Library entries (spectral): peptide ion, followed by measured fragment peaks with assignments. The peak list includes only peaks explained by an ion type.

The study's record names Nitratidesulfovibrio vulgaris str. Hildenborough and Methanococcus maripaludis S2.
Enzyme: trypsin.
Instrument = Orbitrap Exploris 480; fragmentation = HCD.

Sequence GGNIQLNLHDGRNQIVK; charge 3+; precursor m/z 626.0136
101.071 7 immonium Q
110.072 5 immonium H
115.051 17 b2
129.103 15 y1-H2O
130.087 7 y1-NH3
147.113 12 y1
172.072 6 int. GN
200.140 14 int. NI-CO
228.136 5 int. NI
229.094 57 b3
242.151 6 int. IQ
246.183 11 y2
314.184 25 a4
342.178 19 b4
407.750 12 y7 2+
453.211 11 b5-NH3
533.794 15 y9 2+
566.294 5 b6-NH3
590.337 12 y10 2+
620.339 9 precursor-NH3 3+
638.845 5 y11-NH3 2+
647.358 40 y11 2+
695.383 12 y12-NH3 2+
703.899 87 y12 2+
758.926 25 y13-H2O 2+
759.417 72 y13-NH3 2+
767.930 100 y13 2+
814.494 13 y7
824.472 31 y14 2+
929.521 10 y8
1048.571 11 y9-H2O
1066.584 12 y9
Confidence in the match: firm, 99%

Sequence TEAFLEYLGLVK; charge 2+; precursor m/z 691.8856
102.055 4 immonium E
120.081 15 immonium F
129.103 13 y1-H2O
136.076 5 immonium Y
147.113 8 y1
191.118 11 int. AF-CO
203.103 68 a2
213.088 4 b2-H2O
215.139 5 int. LE-CO
219.113 7 int. AF
231.098 100 b2
243.135 4 int. LE
246.182 9 y2
284.125 5 b3-H2O
302.135 63 b3
348.157 3 int. EAF
359.265 5 y3
406.198 4 int. LEY
416.288 25 y4
421.208 9 a4
431.190 4 b4-H2O
449.203 8 b4
461.240 5 int. EAFL
529.374 15 y5
544.279 3 b5-H2O
803.467 6 y7-H2O
821.479 57 y7
934.564 66 y8
1081.633 43 y9
1152.670 62 y10
Confidence in the match: firm, 99%

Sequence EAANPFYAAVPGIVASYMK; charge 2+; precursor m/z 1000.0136
120.081 28 immonium F
129.103 31 y1-H2O
136.076 25 immonium Y
147.113 11 y1
171.114 9 int. AV
186.089 9 int. AN
197.129 7 int. VP
201.089 8 b2
217.136 11 int. PF-CO
245.130 7 int. PF
268.168 8 int. AVP
272.126 8 b3
386.169 9 b4
408.193 8 int. PFY
528.255 11 y4
550.270 13 int. PFYAA
599.293 15 y5
613.268 9 b6-NH3
649.335 10 int. PFYAAV
698.358 8 y6
776.336 7 b7-NH3
864.390 7 b8
965.518 100 y9
991.508 10 precursor-NH3 2+
1064.574 15 y10
1135.613 24 y11
1206.660 29 y12
1369.713 16 y13
1613.830 8 y15
Confidence in the match: firm, 99%

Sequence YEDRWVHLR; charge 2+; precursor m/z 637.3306
110.072 43 immonium H
136.076 26 immonium Y
158.092 12 y1-NH3
175.120 100 y1
288.205 17 y2
433.761 30 y6 2+
491.275 45 y7 2+
628.820 52 precursor-NH3 2+
710.418 15 y5
964.509 10 y7-NH3
986.456 12 b7
Confidence in the match: firm, 99%